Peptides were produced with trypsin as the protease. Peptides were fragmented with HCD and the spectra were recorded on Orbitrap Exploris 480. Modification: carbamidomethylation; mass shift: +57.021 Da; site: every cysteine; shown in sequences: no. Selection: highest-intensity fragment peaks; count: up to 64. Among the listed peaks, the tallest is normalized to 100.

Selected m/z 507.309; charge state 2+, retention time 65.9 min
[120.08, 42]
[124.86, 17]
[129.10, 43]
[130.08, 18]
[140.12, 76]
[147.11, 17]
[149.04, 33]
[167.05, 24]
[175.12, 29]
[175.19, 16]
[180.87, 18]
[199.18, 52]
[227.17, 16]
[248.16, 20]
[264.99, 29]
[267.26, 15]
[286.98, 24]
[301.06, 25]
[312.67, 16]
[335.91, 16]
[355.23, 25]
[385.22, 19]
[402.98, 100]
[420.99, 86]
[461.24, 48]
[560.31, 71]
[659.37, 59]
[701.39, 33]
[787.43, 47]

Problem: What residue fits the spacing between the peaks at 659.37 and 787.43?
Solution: The two peaks differ by 128.06; this matches glutamine (Q), residue mass 128.06.

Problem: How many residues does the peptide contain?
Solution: It contains 10 residues.

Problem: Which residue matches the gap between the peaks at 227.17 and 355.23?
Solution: Difference 128.06, in line with glutamine (Q) (residue mass 128.06).

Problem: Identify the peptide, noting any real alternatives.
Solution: LLQVVGGTAR, 0.99

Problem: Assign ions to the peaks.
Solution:
m/z 175.12: y1
m/z 461.24: y5
m/z 560.31: y6
m/z 659.37: y7
m/z 787.43: y8
m/z 227.17: b2
m/z 355.23: b3
m/z 385.22: y8-18^2+
m/z 199.18: a2

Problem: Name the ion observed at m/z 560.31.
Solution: m/z 560.31 = y6; the last 6 residues (VGGTAR), charge 1+.

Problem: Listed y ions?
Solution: y1, y5, y6, y7 and y8.